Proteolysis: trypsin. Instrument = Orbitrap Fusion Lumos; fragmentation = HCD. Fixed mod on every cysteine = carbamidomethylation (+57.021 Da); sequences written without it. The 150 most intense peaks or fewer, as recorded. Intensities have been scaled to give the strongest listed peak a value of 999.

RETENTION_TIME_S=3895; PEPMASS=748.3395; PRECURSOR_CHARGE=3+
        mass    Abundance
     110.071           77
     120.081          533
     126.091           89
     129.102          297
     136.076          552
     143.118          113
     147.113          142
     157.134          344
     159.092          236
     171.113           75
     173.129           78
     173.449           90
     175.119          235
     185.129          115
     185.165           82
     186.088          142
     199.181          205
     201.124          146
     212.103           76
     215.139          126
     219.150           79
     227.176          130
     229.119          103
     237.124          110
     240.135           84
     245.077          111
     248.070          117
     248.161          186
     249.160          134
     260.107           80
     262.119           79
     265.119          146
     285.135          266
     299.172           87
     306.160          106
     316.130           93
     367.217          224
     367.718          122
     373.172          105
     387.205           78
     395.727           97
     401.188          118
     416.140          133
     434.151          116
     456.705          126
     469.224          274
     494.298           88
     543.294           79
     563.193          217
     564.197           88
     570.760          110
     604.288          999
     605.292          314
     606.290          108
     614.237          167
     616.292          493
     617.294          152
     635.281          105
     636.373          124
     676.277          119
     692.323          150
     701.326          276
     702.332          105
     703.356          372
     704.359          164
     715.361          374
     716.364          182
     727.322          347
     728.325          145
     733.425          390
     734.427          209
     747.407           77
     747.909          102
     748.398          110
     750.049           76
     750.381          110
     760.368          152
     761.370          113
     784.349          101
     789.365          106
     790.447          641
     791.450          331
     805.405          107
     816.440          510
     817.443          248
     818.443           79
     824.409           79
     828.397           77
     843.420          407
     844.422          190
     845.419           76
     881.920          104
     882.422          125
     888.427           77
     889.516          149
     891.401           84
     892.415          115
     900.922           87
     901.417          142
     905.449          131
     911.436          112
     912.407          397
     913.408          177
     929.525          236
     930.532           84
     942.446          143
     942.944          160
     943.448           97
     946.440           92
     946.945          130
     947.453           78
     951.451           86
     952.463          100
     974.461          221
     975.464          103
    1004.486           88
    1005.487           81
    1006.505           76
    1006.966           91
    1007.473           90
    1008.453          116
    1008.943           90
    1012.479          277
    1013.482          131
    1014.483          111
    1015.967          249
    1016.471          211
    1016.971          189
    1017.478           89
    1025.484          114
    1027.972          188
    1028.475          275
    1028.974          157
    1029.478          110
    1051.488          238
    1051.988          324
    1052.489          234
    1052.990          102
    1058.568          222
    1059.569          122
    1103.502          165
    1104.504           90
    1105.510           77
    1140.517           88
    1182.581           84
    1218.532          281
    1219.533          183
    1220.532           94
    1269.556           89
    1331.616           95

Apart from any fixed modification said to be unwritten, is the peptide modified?
None.

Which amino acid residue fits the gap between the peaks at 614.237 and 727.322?
Subtraction gives 113.085, which matches the residue mass of leucine or isoleucine (L/I) (113.084).

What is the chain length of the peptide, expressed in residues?
It has 19 residues.

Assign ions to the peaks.
136.076 (imm. Y), 120.081 (imm. F), 616.292 (y4+), 843.420 (y6+), 912.407 (b9+), 715.361 (y5+), 727.322 (b7+), 1218.532 (y9+), 469.224 (y3+), 175.119 (y1+), 974.461 (y7+), 844.422 (y6+ isotope), 1219.533 (y9+ isotope), 716.364 (y5+ isotope), 913.408 (b9+ isotope), 614.237 (b6+), 1103.502 (y8+), 617.294 (y4+ isotope), 728.325 (b7+ isotope), 456.705 (b9++), 248.070 (b2+), 1008.453 (b10-NH3+), 1025.484 (b10+), 570.760 (b11++), 306.160 (y2+), 635.281 (b12++), 975.464 (y7+ isotope), 784.349 (b8+), 1331.616 (y10+), 1220.532 (y9+ 2nd isotope), 1104.504 (y8+ isotope), 1269.556 (b12+), 1140.517 (b11+), 299.172 (internal IGQ), 110.071 (imm. H), 1105.510 (y8+ 2nd isotope), 845.419 (y6+ 2nd isotope)

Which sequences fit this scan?
CSHGTAIGQLDEMQVFYMR
Est. probability: 0.99

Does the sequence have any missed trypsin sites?
It has none.